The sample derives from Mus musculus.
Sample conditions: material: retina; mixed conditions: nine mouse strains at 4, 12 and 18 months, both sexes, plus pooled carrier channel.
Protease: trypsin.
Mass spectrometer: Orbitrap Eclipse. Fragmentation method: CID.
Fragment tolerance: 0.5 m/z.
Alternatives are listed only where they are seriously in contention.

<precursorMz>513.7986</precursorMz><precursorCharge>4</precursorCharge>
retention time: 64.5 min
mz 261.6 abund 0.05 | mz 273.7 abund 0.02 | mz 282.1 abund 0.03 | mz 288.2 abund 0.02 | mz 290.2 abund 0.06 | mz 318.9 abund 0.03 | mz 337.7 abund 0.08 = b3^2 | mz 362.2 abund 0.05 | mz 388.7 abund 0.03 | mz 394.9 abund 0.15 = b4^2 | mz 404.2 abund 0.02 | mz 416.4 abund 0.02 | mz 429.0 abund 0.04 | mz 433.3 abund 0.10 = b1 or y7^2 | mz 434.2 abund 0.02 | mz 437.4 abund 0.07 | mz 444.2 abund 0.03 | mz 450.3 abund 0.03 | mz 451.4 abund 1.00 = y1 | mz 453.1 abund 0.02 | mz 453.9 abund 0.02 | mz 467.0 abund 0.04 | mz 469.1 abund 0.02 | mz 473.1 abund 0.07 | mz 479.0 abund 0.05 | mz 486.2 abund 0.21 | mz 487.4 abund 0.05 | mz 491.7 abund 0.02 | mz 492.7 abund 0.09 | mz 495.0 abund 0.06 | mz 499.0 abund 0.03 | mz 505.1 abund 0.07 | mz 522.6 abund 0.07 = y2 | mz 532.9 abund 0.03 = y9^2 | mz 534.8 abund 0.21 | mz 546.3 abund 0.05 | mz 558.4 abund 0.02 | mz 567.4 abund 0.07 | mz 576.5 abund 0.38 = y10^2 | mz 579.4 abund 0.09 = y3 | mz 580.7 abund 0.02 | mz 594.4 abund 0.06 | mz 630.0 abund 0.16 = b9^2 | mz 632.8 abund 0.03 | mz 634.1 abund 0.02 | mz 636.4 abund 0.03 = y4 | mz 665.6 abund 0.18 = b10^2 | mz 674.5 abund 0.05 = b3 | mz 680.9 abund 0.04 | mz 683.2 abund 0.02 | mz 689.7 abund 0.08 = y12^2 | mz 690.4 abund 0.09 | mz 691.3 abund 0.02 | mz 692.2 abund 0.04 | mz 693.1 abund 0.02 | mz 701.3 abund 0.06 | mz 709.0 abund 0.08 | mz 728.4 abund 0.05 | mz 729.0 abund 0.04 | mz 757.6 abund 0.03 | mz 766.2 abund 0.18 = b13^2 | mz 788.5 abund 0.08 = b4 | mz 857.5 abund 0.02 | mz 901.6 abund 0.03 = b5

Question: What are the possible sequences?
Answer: (+304.21)-QLQNISQAAASGGAK(+304.21)
Confidence in the match: very strong, 99%
Other candidates: none close

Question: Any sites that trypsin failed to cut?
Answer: No.

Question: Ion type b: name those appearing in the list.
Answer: b3, b4, b5, b9, b10 and b13.

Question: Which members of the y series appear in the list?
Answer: y1, y2, y3, y4, y9, y10 and y12.